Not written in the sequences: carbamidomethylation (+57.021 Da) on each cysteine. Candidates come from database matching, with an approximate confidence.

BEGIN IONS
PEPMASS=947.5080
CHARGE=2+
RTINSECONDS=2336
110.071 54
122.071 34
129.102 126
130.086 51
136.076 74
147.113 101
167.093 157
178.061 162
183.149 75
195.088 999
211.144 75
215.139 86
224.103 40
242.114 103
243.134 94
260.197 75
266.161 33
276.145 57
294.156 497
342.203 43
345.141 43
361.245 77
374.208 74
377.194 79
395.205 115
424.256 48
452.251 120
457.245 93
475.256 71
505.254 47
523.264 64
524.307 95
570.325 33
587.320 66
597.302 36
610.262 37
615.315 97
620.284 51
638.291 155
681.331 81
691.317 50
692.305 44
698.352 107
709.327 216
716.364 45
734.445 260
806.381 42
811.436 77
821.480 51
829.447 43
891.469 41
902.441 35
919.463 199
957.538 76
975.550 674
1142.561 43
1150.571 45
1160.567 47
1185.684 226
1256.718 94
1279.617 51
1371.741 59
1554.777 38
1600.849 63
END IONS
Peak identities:
147.113 y1
260.197 y2
361.245 y3
524.307 y4
734.445 y6
821.480 y7
975.550 y9
1185.684 y11
1256.718 y12
1371.741 y13
1600.849 y15
195.088 b2
294.156 b3
395.205 b4
523.264 b5
638.291 b6
709.327 b7
806.381 b8
919.463 b9
1160.567 b12
129.102 y1-H2O
130.086 y1-NH3
957.538 y9-H2O
276.145 b3-H2O
377.194 b4-H2O
505.254 b5-H2O
620.284 b6-H2O
691.317 b7-H2O
692.305 b7-NH3
902.441 b9-NH3
1142.561 b12-H2O
167.093 a2
266.161 a3
681.331 a7
891.469 a9
183.149 PI-CO internal
211.144 PI internal
215.139 TI internal
224.103 PGS-H2O internal
242.114 PGS internal
345.141 TQD internal
374.208 PLY internal
452.251 PIPGS internal
475.256 PLYT internal
615.315 PGSPLY internal
110.071 imm(H)
136.076 imm(Y)
Candidates:
* GHVTQDAPIPGSPLYTIK: 99%
Modifications: none | Monoisotopic mass: 1892.9996 Da | Intensity explained: 85% | Cleavages seen: 14 of 17 | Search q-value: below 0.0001 | Species: Homo sapiens | Neutral mass: 1893.001 Da | Order not shown by the fragments: G1-H2, P10-G11, P13-L14

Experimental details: Organism: Homo sapiens. Experimental condition: strain: HEK293T; material: cells; genotype: control vector; treatment: control (empty vector); extract: anti-Flag immunoprecipitation. Digestion protease: trypsin. Acquisition details: instrument Orbitrap Fusion Lumos, fragmentation HCD.